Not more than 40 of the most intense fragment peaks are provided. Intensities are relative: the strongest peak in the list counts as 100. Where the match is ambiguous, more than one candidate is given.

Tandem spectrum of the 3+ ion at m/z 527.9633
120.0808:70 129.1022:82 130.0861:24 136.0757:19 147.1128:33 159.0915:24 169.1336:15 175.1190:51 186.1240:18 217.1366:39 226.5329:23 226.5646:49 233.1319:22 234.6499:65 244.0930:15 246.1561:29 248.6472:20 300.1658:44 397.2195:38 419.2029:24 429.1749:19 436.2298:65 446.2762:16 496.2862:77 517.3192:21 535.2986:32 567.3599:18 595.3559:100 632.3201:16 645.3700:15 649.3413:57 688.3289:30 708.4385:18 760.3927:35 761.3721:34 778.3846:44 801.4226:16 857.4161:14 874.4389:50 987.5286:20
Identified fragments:
y1: 147.1128
y3: 446.2762
y4: 517.3192
y5: 645.3700
y6: 760.3927
y7: 874.4389
y8: 987.5286
b2: 186.1240
b3: 300.1658
b4: 397.2195
b5: 496.2862
b5²⁺: 248.6472
b6: 595.3559
b7: 708.4385
y1-H2O: 129.1022
y1-NH3: 130.0861
y7-NH3: 857.4161
a6: 567.3599
internal DQ: 244.0930
internal NDQA: 429.1749
imm. W: 159.0915
Sequences that fit:
* KGNPVVINDQAWIK - almost certain
Modified residues: none
Error: +0.4 ppm
Matched intensity: 50%
Bonds covered: 11 of 13
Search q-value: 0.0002
Protein match: ABC transporter substrate-binding protein (CBS1_05560, A0ABX5QRY7)
Location: 214-227
Observed mass: 1580.868 Da
Order not fixed by the main ion series: K1-G2, W12-I13

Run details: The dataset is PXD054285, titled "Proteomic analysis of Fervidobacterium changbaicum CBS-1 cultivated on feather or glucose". The sample under study is from Fervidobacterium changbaicum. Recorded for this sample: strain: CBS-1; genome: CP026721. The peptides come from proteins digested with trypsin. These spectra were measured on Orbitrap Exploris 480.